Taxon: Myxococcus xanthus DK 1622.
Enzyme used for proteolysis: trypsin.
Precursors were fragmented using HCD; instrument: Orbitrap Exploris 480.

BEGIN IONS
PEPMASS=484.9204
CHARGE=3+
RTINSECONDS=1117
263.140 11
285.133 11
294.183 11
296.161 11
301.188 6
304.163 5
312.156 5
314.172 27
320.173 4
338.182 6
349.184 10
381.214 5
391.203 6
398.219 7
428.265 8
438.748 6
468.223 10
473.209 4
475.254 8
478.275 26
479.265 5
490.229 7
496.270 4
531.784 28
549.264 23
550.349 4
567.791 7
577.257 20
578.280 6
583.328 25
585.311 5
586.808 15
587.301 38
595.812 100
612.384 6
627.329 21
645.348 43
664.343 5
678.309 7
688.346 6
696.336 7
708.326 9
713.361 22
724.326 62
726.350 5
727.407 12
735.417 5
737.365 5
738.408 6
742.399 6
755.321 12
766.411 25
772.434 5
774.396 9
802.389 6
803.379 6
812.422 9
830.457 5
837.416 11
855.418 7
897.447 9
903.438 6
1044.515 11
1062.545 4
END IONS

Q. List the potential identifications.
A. YVQADRLEPSFK
ID confidence: firm, 99%

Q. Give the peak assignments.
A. 263.140 = b2, 294.183 = y2, 304.163 = y5^2, 381.214 = y3, 391.203 = b3, 438.748 = y7^2, 478.275 = y4, 496.270 = y8^2, 531.784 = y9^2, 549.264 = a5, 577.257 = b5, 586.808 = y10-H2O^2, 587.301 = y10-NH3^2, 595.812 = y10^2, 645.348 = y11^2, 1062.545 = y9